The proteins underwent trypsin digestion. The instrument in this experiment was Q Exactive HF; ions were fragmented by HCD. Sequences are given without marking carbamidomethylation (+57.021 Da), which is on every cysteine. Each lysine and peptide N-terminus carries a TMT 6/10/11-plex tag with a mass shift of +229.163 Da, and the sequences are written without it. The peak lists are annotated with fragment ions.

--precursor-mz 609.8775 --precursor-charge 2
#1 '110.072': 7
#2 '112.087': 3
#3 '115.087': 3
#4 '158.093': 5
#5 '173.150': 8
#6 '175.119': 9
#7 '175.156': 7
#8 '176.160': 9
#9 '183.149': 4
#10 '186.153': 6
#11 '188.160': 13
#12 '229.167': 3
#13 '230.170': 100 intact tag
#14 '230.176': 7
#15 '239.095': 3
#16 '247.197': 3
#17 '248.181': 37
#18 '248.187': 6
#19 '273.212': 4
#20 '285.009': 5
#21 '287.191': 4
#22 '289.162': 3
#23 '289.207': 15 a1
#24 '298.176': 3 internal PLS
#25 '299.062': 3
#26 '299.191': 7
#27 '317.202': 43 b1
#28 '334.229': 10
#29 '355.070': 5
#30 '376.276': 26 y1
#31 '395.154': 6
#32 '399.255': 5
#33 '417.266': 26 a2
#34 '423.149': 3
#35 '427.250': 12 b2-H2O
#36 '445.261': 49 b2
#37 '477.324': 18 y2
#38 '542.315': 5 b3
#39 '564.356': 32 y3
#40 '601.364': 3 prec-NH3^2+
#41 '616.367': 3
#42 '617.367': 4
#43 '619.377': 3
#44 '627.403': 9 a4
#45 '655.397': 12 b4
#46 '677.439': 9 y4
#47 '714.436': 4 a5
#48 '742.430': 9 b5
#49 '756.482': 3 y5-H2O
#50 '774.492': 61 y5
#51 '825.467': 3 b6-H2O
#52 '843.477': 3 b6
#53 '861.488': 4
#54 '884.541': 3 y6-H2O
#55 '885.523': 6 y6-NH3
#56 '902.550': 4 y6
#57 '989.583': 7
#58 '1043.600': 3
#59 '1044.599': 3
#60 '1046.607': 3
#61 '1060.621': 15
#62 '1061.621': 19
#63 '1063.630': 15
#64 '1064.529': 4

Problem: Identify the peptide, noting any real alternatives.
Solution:
  SQPLSTK (confidence 85%)
  SQPISTK (confidence 10%)
The I/L forms fit the peaks equally well.